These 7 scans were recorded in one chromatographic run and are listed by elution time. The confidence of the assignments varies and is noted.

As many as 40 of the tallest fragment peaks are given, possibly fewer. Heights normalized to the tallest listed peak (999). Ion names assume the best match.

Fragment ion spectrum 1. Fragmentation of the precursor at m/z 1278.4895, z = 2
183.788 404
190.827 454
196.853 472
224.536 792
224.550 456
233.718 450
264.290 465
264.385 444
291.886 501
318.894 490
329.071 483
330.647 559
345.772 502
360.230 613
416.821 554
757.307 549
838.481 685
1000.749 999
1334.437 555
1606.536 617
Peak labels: -
ID: unidentified

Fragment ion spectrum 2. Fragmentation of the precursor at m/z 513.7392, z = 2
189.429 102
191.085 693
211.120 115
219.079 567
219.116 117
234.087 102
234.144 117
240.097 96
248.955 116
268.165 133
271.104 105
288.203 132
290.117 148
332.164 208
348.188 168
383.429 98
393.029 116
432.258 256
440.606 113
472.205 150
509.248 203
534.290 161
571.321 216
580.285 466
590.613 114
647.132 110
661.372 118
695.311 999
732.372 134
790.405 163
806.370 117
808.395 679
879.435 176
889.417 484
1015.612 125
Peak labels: -
ID: not identified

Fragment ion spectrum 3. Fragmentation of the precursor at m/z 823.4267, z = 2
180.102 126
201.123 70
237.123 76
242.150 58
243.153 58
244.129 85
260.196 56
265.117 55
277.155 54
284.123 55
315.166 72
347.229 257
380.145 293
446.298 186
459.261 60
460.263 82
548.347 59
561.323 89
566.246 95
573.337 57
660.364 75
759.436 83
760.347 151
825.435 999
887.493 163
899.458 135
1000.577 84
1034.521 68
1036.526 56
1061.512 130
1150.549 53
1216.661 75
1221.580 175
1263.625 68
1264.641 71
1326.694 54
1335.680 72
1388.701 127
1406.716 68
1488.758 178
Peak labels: -
ID: unknown

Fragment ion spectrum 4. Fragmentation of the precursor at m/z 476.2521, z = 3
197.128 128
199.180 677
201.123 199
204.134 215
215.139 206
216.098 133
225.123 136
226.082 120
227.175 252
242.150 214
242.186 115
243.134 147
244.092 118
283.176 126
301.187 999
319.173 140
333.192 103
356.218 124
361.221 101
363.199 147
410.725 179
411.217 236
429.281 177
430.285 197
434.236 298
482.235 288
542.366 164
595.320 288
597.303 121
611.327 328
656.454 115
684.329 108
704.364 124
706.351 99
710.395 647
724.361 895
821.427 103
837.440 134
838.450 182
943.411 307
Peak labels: -
ID: no reliable match
Seems to contain ions of: LLELYGSR/2 at m/z 475.77, with b2 227.18, y3 319.17, b3 356.22, y4 482.24, y5 595.32, y6 724.36

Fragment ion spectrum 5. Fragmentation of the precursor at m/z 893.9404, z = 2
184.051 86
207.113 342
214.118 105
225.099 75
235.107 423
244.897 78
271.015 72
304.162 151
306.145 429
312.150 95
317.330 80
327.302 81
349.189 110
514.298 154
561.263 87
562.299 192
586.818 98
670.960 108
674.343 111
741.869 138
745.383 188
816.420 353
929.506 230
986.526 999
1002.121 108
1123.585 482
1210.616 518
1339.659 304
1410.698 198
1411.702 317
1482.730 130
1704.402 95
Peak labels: -
ID: no peptide assigned

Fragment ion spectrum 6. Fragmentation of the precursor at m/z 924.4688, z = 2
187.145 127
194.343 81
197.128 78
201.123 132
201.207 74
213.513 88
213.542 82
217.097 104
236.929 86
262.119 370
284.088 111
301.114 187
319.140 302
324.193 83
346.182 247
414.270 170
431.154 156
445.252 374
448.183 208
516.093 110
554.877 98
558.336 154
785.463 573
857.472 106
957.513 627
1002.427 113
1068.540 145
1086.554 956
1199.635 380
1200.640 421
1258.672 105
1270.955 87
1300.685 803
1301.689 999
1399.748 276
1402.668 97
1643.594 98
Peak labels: -
ID: unknown
Seems to contain ions of: FNGEVTIEGDNLIVNGR/2 at m/z 923.97, with b2 262.12, b3 319.14, y3 346.18, y4 445.25, b4 448.18, y5 558.34, y7 785.46, y9 957.51, y10 1086.55, y11 1199.64, y12 1300.69, y13 1399.75

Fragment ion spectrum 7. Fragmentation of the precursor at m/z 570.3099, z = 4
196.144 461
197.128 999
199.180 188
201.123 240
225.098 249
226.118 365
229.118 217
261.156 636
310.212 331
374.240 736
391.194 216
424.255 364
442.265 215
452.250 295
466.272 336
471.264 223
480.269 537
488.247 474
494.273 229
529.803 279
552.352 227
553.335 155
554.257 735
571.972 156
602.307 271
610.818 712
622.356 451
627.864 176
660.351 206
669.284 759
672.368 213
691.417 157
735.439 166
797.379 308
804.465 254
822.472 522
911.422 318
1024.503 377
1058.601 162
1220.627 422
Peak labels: -
ID: unknown

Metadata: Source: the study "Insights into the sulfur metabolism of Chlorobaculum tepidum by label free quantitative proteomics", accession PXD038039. Taxon: Chlorobaculum tepidum TLS. Sample details: material: whole cell lysate; time: 40 hours post incubation. Proteins were digested with trypsin. Fragmentation was done with HCD.